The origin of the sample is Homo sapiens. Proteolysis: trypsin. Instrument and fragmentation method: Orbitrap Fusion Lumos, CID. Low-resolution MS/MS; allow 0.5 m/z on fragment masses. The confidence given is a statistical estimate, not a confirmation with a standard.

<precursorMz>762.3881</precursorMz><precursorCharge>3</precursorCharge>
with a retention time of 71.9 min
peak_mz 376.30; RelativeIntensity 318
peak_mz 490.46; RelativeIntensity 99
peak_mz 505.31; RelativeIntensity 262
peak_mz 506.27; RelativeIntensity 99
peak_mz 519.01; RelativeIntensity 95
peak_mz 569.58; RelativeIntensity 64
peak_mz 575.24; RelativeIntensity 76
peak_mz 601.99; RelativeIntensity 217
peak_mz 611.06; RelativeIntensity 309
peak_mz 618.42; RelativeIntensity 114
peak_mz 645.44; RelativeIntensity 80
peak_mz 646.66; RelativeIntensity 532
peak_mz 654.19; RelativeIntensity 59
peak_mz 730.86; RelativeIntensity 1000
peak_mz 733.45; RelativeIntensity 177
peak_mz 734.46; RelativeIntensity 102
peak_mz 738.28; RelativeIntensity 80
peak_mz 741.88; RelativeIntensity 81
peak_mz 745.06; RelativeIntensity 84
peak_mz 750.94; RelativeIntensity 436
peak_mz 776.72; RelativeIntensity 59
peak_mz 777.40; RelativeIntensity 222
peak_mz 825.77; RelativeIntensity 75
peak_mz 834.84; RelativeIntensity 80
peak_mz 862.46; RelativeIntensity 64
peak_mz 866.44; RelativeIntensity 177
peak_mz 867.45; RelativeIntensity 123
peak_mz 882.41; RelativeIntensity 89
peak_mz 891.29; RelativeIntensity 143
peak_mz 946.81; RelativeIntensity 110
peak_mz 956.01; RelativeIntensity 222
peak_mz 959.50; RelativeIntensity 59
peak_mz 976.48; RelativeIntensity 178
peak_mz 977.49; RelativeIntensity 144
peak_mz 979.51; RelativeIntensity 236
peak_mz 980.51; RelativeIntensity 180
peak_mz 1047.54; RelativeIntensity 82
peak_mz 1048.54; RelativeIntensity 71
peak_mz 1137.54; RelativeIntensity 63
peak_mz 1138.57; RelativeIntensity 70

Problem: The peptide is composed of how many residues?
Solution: A total of 17 residues.

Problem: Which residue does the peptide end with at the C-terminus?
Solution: Lysine [K].

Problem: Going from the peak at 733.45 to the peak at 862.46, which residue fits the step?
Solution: The difference is 129.01, which corresponds to glutamate (E), residue mass 129.04.

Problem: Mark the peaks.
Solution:
y1: 376.30
b7²⁺: 490.46
y2: 505.31
y2 isotope: 506.27
b8²⁺: 519.01
b9²⁺: 569.58
b4: 575.24
b10-H2O²⁺: 611.06
y3: 618.42
b11-H2O²⁺: 646.66
y10²⁺: 654.19
y4: 733.45
y4 isotope: 734.46
b5: 738.28
y5: 862.46
b6: 866.44
b6 isotope: 867.45
b15²⁺ or y14²⁺: 891.29
y6-NH3: 959.50
y6: 976.48
b7: 979.51
b7 isotope: 980.51
y7: 1047.54
b9: 1137.54

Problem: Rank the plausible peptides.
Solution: [TMT6plex]-C[Carbamidomethyl]GGAYQIGTTANEDLEK[TMT6plex]
Confidence in the match: 0.99

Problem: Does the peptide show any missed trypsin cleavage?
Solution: No missed sites.